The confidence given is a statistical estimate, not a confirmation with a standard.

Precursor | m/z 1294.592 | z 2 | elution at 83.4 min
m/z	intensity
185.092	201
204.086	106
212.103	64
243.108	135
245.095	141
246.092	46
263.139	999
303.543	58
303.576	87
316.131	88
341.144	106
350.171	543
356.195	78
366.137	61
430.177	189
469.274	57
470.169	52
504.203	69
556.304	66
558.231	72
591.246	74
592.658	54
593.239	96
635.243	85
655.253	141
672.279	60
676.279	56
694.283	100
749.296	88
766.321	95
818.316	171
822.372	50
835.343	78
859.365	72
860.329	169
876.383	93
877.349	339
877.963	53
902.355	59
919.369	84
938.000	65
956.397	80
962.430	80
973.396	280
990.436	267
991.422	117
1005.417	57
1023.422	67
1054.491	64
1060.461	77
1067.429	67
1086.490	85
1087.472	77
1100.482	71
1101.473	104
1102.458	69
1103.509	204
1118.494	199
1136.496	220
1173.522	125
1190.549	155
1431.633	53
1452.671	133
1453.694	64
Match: QNPM(+15.99)ANYTSIPNEYMNQLISPF, probability 0.85
Calculated monoisotopic mass: 2587.1723 Da
Precursor neutral mass: 2587.169 Da
Residues the ladder does not order: Q1-N2, P3-A5, T8-S9, P11-I19, P21-F22
Fragment ions:
y2	263.139
y3	350.171
y12	1452.671
b2	243.108
b5	558.231
b6	672.279
b7	835.343
b9	1023.422
b10	1136.496
b4-NH3	470.169
b6-NH3	655.253
b7-NH3	818.316
b8-NH3	919.369
b9-H2O	1005.417
b10-H2O	1118.494
internal PM(+15.99)A	316.131
internal PNE	341.144
internal NQL	356.195
internal NPM(+15.99)A	430.177
internal NQLI	469.274
internal PM(+15.99)ANY	593.239
internal PM(+15.99)ANYT	694.283
internal PNEYMN	749.296

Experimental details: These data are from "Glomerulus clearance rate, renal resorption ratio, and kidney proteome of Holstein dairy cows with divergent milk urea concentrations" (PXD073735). The sample is from Bos taurus. Sample conditions: strain: German Holstein; material: kidney cortex and medulla; medium: total mixed ration, 15% crude protein. The digest was prepared with trypsin. The mass spectrometer used for acquisition was Q Exactive HF.